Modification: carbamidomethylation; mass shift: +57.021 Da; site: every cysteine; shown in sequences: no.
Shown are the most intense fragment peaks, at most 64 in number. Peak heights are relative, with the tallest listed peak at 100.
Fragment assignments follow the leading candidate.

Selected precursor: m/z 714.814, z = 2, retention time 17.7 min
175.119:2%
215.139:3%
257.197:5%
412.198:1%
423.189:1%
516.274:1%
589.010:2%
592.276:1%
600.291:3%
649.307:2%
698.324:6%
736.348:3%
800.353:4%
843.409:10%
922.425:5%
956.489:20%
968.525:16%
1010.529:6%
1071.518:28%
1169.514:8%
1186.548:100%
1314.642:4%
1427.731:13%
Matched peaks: y6 800.353, y6-CH4SO 736.348, a2 215.139, y3 423.189
Ranking:
1. ELAEDATFEM[+15.9949]EK (confidence 0.60)
Measured neutral mass: 1427.613 Da

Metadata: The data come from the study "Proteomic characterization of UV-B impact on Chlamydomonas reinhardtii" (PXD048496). Sample origin: Chlamydomonas reinhardtii. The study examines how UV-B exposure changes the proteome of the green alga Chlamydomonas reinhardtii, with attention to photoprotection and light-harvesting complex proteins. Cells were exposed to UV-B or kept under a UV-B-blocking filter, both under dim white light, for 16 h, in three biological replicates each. Sample details: material: cells, membrane-enriched pellet; treatment: control (UV-B blocked); time: 16 h; medium: High Salt Medium. Enzyme used for proteolysis: trypsin. Tandem mass spectra were obtained on Q Exactive HF.